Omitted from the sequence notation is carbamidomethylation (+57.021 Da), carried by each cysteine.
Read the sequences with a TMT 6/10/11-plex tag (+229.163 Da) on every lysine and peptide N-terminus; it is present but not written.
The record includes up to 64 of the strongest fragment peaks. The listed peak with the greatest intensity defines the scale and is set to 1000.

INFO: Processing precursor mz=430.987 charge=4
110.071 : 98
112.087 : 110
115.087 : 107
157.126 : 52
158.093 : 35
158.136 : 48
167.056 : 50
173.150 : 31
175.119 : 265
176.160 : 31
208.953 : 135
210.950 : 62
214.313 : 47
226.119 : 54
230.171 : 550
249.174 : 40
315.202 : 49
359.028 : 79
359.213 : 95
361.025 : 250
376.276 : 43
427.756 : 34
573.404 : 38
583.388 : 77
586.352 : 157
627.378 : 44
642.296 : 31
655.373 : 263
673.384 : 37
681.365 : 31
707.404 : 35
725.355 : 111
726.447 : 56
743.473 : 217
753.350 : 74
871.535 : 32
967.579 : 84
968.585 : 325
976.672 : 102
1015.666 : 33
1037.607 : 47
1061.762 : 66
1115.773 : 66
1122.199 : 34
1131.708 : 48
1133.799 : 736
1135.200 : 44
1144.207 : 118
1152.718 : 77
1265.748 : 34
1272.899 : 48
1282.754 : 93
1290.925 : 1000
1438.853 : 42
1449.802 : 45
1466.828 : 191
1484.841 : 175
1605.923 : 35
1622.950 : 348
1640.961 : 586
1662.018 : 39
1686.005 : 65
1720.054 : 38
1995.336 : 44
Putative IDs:
- EARS(ph)PQPNKR | 99%
Theoretical neutral mass: 1719.9187 Da; Share of listed intensity explained: 30%; Bonds covered: 6 of 9; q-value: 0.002; Protein: Serine/arginine repetitive matrix protein 1 (SRRM1, Q8IYB3); Position in protein: 672-681; Precursor neutral mass: 1719.919 Da
Fragment annotation: 230.171 intact tag; 968.585 y6; 175.119 y1; 655.373 b4-98; 743.473 y4; 586.352 b3; 725.355 a4; 112.087 imm R-17; 359.213 b1; 753.350 b4; 726.447 y4-17; 315.202 y3-17(2+); 1037.607 y7-98; 158.093 y1-17; 427.756 y5-17(2+); 871.535 y5

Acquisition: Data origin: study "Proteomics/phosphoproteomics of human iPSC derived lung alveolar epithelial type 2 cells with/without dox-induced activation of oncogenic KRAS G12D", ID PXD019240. Species: Homo sapiens. Experimental condition: strain: iPSC line with NKX2-1 GFP and SFTPC tdTomato reporters; material: iPSC-derived alveolar epithelial type 2 cells; genotype: doxycycline-inducible KRAS G12D in AAVS1; extract: phosphopeptide enrichment; tmt mix: doxycycline vs vehicle. The digesting enzyme was trypsin. Instrument of acquisition: Q Exactive HF-X. These are deconvoluted peaks, so an ion of higher charge, the precursor included, can appear at its 1+ m/z.